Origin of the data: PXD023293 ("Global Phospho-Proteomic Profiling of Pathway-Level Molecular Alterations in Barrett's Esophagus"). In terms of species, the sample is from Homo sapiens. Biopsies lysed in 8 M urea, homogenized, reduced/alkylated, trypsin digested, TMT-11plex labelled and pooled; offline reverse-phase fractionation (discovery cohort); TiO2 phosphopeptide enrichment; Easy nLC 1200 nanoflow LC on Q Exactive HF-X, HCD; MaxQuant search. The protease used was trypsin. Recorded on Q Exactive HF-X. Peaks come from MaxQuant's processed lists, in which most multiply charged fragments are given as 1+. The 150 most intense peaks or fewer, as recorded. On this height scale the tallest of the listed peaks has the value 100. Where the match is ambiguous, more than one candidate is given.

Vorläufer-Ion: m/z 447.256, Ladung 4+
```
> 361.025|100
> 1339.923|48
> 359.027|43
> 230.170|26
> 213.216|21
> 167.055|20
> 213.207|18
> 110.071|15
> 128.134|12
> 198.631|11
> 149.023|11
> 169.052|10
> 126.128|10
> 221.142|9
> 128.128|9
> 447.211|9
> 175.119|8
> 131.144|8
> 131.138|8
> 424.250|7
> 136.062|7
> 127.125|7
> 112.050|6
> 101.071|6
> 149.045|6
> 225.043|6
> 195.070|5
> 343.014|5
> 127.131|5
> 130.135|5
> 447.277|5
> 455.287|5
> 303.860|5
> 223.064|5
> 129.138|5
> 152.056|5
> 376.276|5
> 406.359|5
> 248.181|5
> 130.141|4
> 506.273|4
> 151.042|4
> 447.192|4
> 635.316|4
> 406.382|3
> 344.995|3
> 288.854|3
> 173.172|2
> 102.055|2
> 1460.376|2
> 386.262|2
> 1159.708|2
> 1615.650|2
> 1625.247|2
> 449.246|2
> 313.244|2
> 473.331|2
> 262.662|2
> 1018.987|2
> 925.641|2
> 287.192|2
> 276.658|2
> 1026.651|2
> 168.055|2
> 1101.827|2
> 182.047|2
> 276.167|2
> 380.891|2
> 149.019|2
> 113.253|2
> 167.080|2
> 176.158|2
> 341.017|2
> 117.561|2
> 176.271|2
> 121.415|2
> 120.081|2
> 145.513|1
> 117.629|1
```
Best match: (+229.16)-GHQK(+229.16)LEEMVTR [0.90]
Bond coverage: 8 of 10
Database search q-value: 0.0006
From protein: Tumor susceptibility gene 101 protein (TSG101, Q99816)
Species: Homo sapiens
Explained peaks: 101.071 -> immonium Q, 102.055 -> immonium E, 110.071 -> immonium H, 126.128 -> reporter, 127.125 -> reporter, 127.131 -> reporter, 128.128 -> reporter, 128.134 -> reporter, 129.138 -> reporter, 130.135 -> reporter, 130.141 -> reporter, 131.138 -> reporter, 131.144 -> reporter, 175.119 -> y1, 230.170 -> cleaved tag, 276.167 -> y2, 276.658 -> b3^2, 287.192 -> b1, 303.860 -> b4^3, 424.250 -> b2, 455.287 -> b4^2, 506.273 -> y4, 635.316 -> y5